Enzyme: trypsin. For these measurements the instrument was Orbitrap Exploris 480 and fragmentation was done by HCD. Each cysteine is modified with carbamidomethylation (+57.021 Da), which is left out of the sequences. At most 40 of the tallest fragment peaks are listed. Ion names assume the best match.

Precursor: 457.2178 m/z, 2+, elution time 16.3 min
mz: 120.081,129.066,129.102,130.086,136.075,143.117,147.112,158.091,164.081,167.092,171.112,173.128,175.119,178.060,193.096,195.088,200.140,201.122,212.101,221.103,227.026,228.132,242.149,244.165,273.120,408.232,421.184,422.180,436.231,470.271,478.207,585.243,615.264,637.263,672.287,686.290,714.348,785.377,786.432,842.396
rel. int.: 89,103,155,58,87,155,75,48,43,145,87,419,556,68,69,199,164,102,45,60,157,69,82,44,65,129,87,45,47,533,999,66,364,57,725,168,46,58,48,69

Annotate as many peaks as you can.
{"b2": 129.066, "internal GL-CO": 143.117, "y1-NH3": 158.091, "internal GH-CO": 167.092, "internal GL": 171.112, "y1": 175.119, "internal GH": 195.088, "internal GLG": 228.132, "b3": 242.149, "y2-NH3": 273.120, "a5": 408.232, "y3": 421.184, "b5": 436.231, "y4": 478.207, "y5": 615.264, "y6": 672.287, "y7": 785.377, "y8": 842.396}

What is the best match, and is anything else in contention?
- AGLGHGMDR - 99%

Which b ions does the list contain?
b2, b3 and b5.